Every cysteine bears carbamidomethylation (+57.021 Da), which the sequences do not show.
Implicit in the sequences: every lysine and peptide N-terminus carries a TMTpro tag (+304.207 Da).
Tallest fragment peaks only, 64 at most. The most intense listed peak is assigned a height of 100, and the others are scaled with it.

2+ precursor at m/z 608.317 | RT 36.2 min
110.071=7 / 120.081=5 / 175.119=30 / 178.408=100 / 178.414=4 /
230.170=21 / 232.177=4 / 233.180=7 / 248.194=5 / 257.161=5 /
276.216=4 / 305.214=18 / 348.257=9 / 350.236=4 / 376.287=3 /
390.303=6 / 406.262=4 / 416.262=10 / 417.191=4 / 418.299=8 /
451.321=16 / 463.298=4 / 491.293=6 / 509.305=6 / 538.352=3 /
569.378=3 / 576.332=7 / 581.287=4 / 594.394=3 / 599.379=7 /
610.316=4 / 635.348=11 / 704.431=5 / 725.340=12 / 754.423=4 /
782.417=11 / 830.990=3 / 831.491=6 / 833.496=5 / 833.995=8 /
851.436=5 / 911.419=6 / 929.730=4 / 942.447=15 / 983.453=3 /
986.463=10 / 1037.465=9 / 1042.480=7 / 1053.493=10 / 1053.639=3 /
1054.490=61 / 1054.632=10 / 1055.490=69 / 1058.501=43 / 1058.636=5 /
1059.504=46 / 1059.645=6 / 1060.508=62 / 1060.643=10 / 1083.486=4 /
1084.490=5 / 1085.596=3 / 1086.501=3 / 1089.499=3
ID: WGSFCVR
Certainty: 90%
Modifications: only the fixed ones
Backbone bonds with an ion: 5 of 6
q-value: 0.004
Source protein: NPC intracellular cholesterol transporter 1 (NPC1, O15118)
Residues: 342-348
Annotated peaks: 120.08 immonium F, 175.12 y1, 257.16 y2-NH3, 305.21 tag ion, 417.19 y3-NH3, 463.30 a1, 491.29 b1, 581.29 y4, 635.35 b3, 725.34 y6, 754.42 a4, 782.42 b4, 942.45 b5

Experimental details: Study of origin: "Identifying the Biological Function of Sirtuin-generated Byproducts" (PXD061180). Biological source: Homo sapiens. The sample: strain: HCT116; material: cell lysate; extract: soluble fraction after 48-58 °C heat gradient; multiplexed treatments: water control, O-acetyl-ADP-ribose, ADP-ribose, nicotinamide, NAD, AMP (1 mM each). Enzyme: trypsin. Instrument = Orbitrap Fusion Lumos; fragmentation = HCD.